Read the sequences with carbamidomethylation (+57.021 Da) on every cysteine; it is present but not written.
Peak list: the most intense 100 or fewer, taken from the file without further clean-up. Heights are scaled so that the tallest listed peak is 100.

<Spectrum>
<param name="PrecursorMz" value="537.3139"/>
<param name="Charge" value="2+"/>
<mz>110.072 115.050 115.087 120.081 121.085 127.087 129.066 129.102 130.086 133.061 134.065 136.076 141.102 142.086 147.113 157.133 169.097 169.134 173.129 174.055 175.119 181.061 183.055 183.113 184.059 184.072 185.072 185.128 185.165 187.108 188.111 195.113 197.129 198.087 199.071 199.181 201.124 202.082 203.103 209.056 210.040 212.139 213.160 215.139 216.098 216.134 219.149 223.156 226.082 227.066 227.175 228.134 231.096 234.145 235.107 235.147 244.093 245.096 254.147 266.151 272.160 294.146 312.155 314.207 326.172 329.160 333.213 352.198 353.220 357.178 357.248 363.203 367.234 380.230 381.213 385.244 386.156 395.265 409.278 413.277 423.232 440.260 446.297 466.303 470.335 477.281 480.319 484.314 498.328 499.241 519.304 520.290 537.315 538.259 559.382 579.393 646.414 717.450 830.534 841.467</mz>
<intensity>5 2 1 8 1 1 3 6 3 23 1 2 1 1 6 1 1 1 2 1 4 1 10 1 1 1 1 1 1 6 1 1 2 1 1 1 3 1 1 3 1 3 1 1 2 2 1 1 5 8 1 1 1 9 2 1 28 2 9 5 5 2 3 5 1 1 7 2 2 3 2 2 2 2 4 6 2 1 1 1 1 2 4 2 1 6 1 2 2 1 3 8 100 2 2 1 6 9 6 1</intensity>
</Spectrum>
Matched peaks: 147.113 = y1 | 234.145 = y2 | 333.213 = y3 | 446.297 = y4 | 559.382 = y5 | 646.414 = y6 | 717.450 = y7 | 830.534 = y8 | 244.093 = b2 | 357.178 = b3 | 129.102 = y1-H2O | 130.086 = y1-NH3 | 216.134 = y2-H2O | 226.082 = b2-H2O | 227.066 = b2-NH3 | 216.098 = a2 | 537.315 = parent^2 | 272.160 = int. LAS | 314.207 = int. SLL | 385.244 = int. LASL | 413.277 = int. SLLV | 235.147 = y2 M+1 | 245.096 = b2 M+1
Assignment: DQLASLLVSK
Certainty: confident
Molecular formula: C47H84N12O16
Theoretical neutral mass: 1072.6128 Da
Mass error: +0.4 ppm
Backbone bonds with an ion: 8 of 9
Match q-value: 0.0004

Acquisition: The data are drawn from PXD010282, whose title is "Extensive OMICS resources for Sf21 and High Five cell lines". Organisms in this study: Spodoptera frugiperda and Trichoplusia ni. The proteins underwent trypsin digestion. Processing: isotope clusters collapsed and converted to charge 1; other peaks left as measured.